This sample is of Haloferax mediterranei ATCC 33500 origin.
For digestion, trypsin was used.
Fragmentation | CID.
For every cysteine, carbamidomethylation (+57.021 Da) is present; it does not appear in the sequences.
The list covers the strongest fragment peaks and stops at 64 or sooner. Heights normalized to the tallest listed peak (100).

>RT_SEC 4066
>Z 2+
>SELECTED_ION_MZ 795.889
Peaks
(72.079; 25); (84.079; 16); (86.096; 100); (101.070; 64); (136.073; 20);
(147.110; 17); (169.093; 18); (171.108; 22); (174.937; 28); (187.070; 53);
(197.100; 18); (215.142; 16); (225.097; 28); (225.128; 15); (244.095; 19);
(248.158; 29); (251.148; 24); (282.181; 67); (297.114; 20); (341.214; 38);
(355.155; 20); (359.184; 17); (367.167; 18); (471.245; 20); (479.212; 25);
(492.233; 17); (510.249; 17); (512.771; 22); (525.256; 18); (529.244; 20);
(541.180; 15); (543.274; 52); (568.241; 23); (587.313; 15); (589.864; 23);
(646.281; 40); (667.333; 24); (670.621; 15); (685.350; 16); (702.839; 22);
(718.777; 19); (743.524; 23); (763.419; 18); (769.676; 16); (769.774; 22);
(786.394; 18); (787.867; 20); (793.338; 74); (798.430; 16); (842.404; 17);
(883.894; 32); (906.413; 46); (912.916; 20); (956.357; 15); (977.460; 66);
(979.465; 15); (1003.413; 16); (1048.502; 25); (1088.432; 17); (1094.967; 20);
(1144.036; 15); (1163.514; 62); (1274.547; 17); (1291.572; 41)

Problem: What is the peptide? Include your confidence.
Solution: VSIQDAAIDWDETK
Chance of being right: 0.99

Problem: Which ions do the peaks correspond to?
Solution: 86.10 is immonium L/I, 793.34 is y6, 282.18 is b3-H2O, 977.46 is y8, 101.07 is immonium Q, 1163.51 is y10, 187.07 is int DA, 543.27 is b5, 906.41 is y7, 1291.57 is y11, 646.28 is y11++, 248.16 is y2, 72.08 is immonium V, 1048.50 is y9, 667.33 is b7-H2O, 702.84 is y12++, 525.26 is b5-H2O, 147.11 is y1, 492.23 is y4, 359.18 is y3-H2O, 1274.55 is y11-NH3, 84.08 is immonium K-NH3, 798.43 is b8, 685.35 is b7

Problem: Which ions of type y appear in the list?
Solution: y1, y2, y4, y6, y7, y8, y9, y10, y11 and y12.

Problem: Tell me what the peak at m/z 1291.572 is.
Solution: The signal at m/z 1291.572 is annotated y11: the last 11 residues (QDAAIDWDETK), charge 1+.